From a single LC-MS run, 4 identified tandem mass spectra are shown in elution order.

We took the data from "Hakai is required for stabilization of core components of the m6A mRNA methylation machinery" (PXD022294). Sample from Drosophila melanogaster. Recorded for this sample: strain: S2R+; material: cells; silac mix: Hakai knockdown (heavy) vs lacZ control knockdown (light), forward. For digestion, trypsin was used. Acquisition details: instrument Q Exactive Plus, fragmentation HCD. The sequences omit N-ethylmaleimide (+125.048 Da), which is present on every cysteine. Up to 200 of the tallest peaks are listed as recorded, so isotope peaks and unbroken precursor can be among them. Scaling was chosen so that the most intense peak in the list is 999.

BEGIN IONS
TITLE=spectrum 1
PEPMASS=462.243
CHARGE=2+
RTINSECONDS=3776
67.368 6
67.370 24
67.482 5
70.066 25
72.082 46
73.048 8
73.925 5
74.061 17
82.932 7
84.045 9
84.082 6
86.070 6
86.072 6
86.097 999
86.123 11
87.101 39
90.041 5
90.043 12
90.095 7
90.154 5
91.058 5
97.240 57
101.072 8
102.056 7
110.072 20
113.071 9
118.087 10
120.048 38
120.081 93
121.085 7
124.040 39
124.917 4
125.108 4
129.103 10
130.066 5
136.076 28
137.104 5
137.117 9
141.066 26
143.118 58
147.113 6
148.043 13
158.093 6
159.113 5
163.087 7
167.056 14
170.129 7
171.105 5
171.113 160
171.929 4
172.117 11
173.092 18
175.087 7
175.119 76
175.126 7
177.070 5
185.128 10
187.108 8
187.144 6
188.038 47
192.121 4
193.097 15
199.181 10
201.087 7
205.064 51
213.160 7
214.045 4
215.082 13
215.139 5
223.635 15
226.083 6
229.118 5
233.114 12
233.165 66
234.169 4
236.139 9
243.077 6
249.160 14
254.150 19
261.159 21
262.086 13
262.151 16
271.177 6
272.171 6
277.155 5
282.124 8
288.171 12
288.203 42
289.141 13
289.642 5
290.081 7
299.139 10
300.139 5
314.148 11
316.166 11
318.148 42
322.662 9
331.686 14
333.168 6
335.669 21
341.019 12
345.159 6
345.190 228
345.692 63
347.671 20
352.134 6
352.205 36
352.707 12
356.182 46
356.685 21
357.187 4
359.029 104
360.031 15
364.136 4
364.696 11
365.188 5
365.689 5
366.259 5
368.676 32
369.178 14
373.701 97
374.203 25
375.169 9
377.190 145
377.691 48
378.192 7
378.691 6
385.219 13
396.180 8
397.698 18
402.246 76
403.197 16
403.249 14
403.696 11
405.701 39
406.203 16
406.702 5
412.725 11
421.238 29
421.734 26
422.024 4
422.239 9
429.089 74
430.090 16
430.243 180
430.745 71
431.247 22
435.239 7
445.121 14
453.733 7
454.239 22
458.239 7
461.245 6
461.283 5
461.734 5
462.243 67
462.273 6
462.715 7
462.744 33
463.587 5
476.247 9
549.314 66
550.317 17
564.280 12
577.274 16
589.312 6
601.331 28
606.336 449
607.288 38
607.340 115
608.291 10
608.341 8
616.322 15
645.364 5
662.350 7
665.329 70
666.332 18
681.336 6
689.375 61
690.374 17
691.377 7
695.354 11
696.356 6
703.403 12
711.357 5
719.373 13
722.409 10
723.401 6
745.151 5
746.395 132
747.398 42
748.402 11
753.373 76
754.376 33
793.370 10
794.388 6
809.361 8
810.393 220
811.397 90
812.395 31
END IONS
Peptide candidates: {"LGM(+15.99)GFNLR": "confident"}
Theoretical neutral mass: 922.4695 Da
Bonds covered: 7 of 7
Observed mass: 922.471 Da
Explained peaks: 86.097 [imm(L/I)]; 87.101 [imm(L/I)+i]; 120.081 [imm(F)]; 121.085 [imm(F)+i]; 143.118 [a2]; 158.093 [y1-17]; 171.113 [b2]; 172.117 [b2+i]; 175.119 [y1]; 177.070 [internal GM(+15.99)-28]; 205.064 [internal GM(+15.99)]; 254.150 [b3-64]; 262.086 [internal GM(+15.99)G]; 271.177 [y2-17]; 288.203 [y2]; 300.139 [b3-18]; 318.148 [b3]; 345.190 [y6-64^2]; 345.692 [y6-64^2+i]; 352.134 [internal M(+15.99)GF]; 368.676 [y6-17^2]; 369.178 [y6-17^2+i]; 373.701 [y7-64^2]; 374.203 [y7-64^2+i]; 375.169 [b4]; 377.190 [y6^2]; 377.691 [y6^2+i]; 378.192 [y6^2+2i]; 378.691 [y6^2+3i]; 385.219 [y3-17]; 402.246 [y3]; 403.249 [y3+i]; 405.701 [y7^2]; 406.203 [y7^2+i]; 406.702 [y7^2+2i]; 430.243 [prec-64^2]; 430.745 [prec-64^2+i]; 431.247 [prec-64^2+2i]; 453.733 [prec-17^2]; 458.239 [b5-64]; 462.243 [prec^2]; 462.744 [prec^2+i]; 549.314 [y4]; 550.317 [y4+i]; 589.312 [y5-17]; 606.336 [y5]; 607.340 [y5+i]; 608.341 [y5+2i]; 689.375 [y6-64]; 690.374 [y6-64+i]; 691.377 [y6-64+2i]; 746.395 [y7-64]; 747.398 [y7-64+i]; 748.402 [y7-64+2i]; 753.373 [y6]; 754.376 [y6+i]; 793.370 [y7-17]; 810.393 [y7]; 811.397 [y7+i]; 812.395 [y7+2i]

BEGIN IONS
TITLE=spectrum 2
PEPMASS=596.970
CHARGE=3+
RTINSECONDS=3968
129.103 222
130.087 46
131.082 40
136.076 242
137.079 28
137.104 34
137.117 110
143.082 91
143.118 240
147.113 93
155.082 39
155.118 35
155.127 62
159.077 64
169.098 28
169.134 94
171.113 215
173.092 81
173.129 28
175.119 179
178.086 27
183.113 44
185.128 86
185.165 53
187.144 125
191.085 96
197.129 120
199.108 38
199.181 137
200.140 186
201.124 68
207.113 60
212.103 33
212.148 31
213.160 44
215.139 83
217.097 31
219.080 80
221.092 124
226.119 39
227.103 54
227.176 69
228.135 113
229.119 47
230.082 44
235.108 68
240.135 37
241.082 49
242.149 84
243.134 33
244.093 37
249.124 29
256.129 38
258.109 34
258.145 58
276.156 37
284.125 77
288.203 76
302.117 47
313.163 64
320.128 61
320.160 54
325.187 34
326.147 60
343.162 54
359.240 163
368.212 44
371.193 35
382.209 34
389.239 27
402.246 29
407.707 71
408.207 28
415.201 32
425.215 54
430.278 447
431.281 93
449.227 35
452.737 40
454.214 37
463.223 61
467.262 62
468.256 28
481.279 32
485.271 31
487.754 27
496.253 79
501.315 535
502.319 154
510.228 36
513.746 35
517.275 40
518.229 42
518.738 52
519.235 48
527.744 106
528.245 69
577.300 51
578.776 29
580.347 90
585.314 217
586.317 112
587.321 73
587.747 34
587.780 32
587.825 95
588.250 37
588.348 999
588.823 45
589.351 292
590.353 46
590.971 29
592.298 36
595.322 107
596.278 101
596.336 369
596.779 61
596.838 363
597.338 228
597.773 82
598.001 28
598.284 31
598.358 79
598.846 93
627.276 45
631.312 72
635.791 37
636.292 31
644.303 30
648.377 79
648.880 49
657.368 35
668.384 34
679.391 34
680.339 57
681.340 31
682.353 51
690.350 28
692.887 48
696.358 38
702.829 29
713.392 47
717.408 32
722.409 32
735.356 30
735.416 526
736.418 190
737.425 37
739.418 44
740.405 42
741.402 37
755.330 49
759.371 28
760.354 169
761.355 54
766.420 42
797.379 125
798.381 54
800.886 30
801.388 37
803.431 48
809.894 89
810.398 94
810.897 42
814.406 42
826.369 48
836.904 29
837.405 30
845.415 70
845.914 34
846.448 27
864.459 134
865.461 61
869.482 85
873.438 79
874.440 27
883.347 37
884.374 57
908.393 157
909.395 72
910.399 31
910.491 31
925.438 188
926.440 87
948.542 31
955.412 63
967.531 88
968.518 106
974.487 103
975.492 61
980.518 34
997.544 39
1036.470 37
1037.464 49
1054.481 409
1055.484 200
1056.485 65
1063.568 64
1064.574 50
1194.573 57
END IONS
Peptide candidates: {"VATSHVSDQEFSAAALR": "confident"}
Theoretical neutral mass: 1787.8802 Da
Bonds covered: 15 of 16
Observed mass: 1787.888 Da
Explained peaks: 131.082 [internal SA-28]; 143.082 [internal AA]; 143.118 [a2]; 155.082 [internal AT-18]; 159.077 [internal SA]; 171.113 [b2]; 173.092 [internal AT]; 175.119 [y1]; 185.128 [internal AL]; 207.113 [internal FS-28]; 217.097 [internal FS-18]; 235.108 [internal FS]; 244.093 [internal DQ]; 258.109 [internal QE]; 288.203 [y2]; 326.147 [internal TSH]; 359.240 [y3]; 368.212 [y7^2]; 425.215 [internal TSHV]; 430.278 [y4]; 431.281 [y4+i]; 454.214 [b9-18^2]; 463.223 [b9^2]; 468.256 [a5]; 487.754 [y9-18^2]; 496.253 [b5]; 501.315 [y5]; 502.319 [y5+i]; 518.738 [b10-18^2]; 519.235 [b10-18^2+i]; 527.744 [b10^2]; 528.245 [b10^2+i]; 588.348 [y6]; 589.351 [y6+i]; 590.353 [y6+2i]; 590.971 [prec-18^3]; 595.322 [b6]; 635.791 [b12-18^2]; 636.292 [b12-18^2+i]; 682.353 [b7]; 717.408 [y7-18]; 735.416 [y7]; 736.418 [y7+i]; 737.425 [y7+2i]; 759.371 [y14^2]; 797.379 [b8]; 798.381 [b8+i]; 800.886 [y15-18^2]; 801.388 [y15-17^2]; 809.894 [y15^2]; 810.398 [y15^2+i]; 810.897 [y15^2+2i]; 836.904 [y16-17^2]; 837.405 [y16-17^2+i]; 845.415 [y16^2]; 845.914 [y16^2+i]; 846.448 [y8-18]; 864.459 [y8]; 865.461 [y8+i]; 925.438 [b9]; 926.440 [b9+i]; 1036.470 [b10-18]; 1037.464 [b10-17]; 1054.481 [b10]; 1055.484 [b10+i]; 1056.485 [b10+2i]; 1194.573 [y11]

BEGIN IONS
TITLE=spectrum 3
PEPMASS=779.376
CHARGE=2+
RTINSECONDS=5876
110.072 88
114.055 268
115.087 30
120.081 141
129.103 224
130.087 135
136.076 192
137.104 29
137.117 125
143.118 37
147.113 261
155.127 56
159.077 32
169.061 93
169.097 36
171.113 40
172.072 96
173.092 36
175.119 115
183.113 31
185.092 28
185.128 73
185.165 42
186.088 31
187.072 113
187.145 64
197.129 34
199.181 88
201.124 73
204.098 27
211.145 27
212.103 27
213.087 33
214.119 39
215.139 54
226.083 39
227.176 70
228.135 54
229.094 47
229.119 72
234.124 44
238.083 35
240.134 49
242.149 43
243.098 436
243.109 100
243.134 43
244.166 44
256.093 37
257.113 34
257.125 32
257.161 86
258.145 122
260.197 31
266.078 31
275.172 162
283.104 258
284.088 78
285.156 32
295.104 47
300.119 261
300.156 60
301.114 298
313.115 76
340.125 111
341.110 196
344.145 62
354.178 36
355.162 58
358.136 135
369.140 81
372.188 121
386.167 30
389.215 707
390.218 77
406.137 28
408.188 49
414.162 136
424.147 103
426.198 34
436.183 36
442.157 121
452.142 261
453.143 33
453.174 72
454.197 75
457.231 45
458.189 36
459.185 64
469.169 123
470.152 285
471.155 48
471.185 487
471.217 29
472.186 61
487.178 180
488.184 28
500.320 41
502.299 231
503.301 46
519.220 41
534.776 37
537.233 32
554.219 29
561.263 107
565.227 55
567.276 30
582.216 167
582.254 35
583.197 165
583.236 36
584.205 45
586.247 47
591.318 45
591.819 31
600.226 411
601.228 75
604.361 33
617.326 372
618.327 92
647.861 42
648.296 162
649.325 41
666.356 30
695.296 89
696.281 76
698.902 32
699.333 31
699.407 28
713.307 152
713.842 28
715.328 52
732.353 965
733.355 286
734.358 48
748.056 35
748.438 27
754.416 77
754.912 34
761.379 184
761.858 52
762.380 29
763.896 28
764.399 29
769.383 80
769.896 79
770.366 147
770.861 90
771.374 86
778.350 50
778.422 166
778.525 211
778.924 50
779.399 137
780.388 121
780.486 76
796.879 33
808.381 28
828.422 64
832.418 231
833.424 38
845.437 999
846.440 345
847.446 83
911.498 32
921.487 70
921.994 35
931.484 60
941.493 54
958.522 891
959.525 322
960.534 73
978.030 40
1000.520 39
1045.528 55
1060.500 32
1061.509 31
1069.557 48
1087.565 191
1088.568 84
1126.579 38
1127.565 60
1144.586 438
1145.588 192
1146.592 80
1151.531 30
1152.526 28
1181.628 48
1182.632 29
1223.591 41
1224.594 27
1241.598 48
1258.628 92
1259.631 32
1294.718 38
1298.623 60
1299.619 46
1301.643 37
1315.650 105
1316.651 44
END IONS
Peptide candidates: {"(+42.01)-AEGNGELLDDINQK": "confident"}
Theoretical neutral mass: 1556.7318 Da
Bonds covered: 13 of 13
Observed mass: 1556.737 Da
Explained peaks: 114.055 [b1]; 129.103 [y1-18]; 130.087 [y1-17]; 147.113 [y1]; 159.077 [internal EG-28]; 169.061 [internal EG-18]; 172.072 [internal GN]; 187.072 [internal EG]; 199.181 [internal LL-28]; 201.124 [internal LD-28]; 215.139 [internal EL-28]; 227.176 [internal LL]; 228.135 [internal IN]; 229.094 [internal GNG]; 229.119 [internal LD]; 243.098 [b2]; 243.109 [internal NQ]; 243.134 [internal EL]; 257.161 [y2-18]; 258.145 [y2-17]; 275.172 [y2]; 283.104 [internal EGN-18]; 300.119 [b3]; 300.156 [internal GEL]; 301.114 [internal EGN]; 344.145 [internal LDD]; 358.136 [internal EGNG]; 372.188 [y3-17]; 386.167 [a4]; 389.215 [y3]; 390.218 [y3+i]; 414.162 [b4]; 453.174 [b5-18]; 457.231 [internal LLDD]; 458.189 [internal DDIN]; 471.185 [b5]; 471.217 [internal DINQ]; 472.186 [b5+i]; 502.299 [y4]; 503.301 [y4+i]; 582.216 [b6-18]; 583.197 [b6-17]; 584.205 [b6-17+i]; 600.226 [b6]; 601.228 [b6+i]; 617.326 [y5]; 618.327 [y5+i]; 649.325 [y12-18^2]; 695.296 [b7-18]; 696.281 [b7-17]; 713.307 [b7]; 713.842 [y13-18^2]; 715.328 [y6-17]; 732.353 [y6]; 733.355 [y6+i]; 734.358 [y6+2i]; 770.366 [prec-18^2]; 770.861 [prec-18^2+i]; 808.381 [b8-18]; 845.437 [y7]; 846.440 [y7+i]; 847.446 [y7+2i]; 941.493 [y8-17]; 958.522 [y8]; 959.525 [y8+i]; 960.534 [y8+2i]; 1069.557 [y9-18]; 1087.565 [y9]; 1088.568 [y9+i]; 1126.579 [y10-18]; 1127.565 [y10-17]; 1144.586 [y10]; 1145.588 [y10+i]; 1146.592 [y10+2i]; 1151.531 [b11-18]; 1152.526 [b11-18+i]; 1241.598 [y11-17]; 1258.628 [y11]; 1259.631 [y11+i]; 1298.623 [y12-17]; 1299.619 [y12-17+i]; 1315.650 [y12]; 1316.651 [y12+i]

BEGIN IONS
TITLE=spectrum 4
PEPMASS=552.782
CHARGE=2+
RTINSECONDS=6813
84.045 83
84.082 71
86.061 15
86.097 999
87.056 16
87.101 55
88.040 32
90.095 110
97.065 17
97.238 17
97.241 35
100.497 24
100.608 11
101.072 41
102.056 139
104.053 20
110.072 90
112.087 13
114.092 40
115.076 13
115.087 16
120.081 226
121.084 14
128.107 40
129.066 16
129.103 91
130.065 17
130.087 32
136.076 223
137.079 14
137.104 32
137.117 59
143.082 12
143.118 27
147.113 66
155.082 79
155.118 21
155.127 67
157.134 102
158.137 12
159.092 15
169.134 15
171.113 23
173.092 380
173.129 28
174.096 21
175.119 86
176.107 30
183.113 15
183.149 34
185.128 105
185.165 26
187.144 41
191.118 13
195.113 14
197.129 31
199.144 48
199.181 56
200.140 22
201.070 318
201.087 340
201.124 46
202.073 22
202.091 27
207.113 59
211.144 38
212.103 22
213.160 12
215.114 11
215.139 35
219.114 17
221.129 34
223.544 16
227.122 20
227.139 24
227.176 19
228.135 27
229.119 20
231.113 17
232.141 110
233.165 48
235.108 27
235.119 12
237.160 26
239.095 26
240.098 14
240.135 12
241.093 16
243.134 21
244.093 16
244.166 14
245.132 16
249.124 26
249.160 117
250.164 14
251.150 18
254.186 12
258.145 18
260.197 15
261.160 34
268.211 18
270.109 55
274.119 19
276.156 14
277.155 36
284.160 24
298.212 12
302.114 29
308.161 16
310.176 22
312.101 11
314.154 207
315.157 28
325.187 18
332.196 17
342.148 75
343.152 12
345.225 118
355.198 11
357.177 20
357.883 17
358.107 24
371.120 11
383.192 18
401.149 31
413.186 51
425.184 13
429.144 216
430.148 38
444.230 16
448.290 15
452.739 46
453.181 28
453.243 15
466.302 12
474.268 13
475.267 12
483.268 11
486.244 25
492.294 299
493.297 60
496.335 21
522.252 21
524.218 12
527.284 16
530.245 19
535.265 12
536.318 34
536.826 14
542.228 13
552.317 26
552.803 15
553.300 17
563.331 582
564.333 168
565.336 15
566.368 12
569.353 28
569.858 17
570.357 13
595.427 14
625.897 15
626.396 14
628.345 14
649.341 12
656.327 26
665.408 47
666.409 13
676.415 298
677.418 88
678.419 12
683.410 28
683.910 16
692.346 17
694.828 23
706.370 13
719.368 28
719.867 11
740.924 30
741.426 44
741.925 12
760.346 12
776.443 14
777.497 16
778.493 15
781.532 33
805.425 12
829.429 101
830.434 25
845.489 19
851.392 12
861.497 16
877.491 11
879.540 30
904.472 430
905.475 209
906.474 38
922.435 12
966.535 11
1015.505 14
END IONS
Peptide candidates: {"AECLAFLGR": "confident"}
Theoretical neutral mass: 1103.5434 Da
Bonds covered: 7 of 8
Observed mass: 1103.549 Da
Explained peaks: 84.045 [imm(E-18)]; 86.097 [imm(L/I)]; 87.101 [imm(L/I)+i]; 102.056 [imm(E)]; 112.087 [imm(R-17)]; 120.081 [imm(F)]; 121.084 [imm(F)+i]; 143.118 [internal LG-28]; 157.134 [internal LA-28]; 158.137 [internal LA-28+i]; 171.113 [internal LG]; 173.092 [a2]; 174.096 [a2+i]; 175.119 [y1]; 185.128 [internal LA]; 191.118 [internal AF-28]; 201.087 [b2]; 202.091 [b2+i]; 215.114 [y2-17]; 219.114 [internal AF]; 232.141 [y2]; 233.165 [internal FL-28]; 261.160 [internal FL]; 314.154 [internal CL-28]; 315.157 [internal CL-28+i]; 332.196 [internal LAF]; 342.148 [internal CL]; 343.152 [internal CL+i]; 345.225 [y3]; 358.107 [internal EC]; 401.149 [a3]; 413.186 [internal CLA]; 429.144 [b3]; 430.148 [b3+i]; 444.230 [y7-17^2]; 452.739 [y7^2]; 453.243 [y7^2+i]; 492.294 [y4]; 493.297 [y4+i]; 524.218 [b4-18]; 542.228 [b4]; 563.331 [y5]; 564.333 [y5+i]; 565.336 [y5+2i]; 676.415 [y6]; 677.418 [y6+i]; 678.419 [y6+2i]; 904.472 [y7]; 905.475 [y7+i]; 906.474 [y7+2i]; 1015.505 [y8-18]